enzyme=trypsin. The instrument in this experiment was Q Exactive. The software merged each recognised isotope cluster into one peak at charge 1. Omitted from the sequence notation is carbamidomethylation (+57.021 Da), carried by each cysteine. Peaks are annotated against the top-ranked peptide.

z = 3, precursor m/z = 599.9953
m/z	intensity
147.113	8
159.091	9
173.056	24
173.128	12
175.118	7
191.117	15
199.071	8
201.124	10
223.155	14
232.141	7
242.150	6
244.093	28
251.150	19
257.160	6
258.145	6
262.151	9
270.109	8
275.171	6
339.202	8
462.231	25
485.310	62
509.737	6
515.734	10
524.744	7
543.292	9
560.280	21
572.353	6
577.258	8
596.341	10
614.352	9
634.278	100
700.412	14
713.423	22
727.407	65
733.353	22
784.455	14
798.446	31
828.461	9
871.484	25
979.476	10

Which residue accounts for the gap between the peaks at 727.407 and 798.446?
Observed 71.039, residue mass 71.037, matched to alanine (A).

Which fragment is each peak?
b_6 at 727.41 | y_4 at 485.31 | b_7 at 798.45 | y_8 at 871.48 | y_6 at 713.42 | y_7 at 784.46 | y_5-H2O at 596.34 | b_10++ at 543.29 | y_5 at 614.35 | int(PLQ) at 339.20 | y_1 at 147.11 | y_2-H2O at 257.16 | y_2-NH3 at 258.15 | y_2 at 275.17

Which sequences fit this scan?
#1 DRITLQAESAVEPLQK, 99%

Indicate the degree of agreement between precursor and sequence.
The calculated m/z equals 599.9950; accordingly, the error equals +0.5 ppm.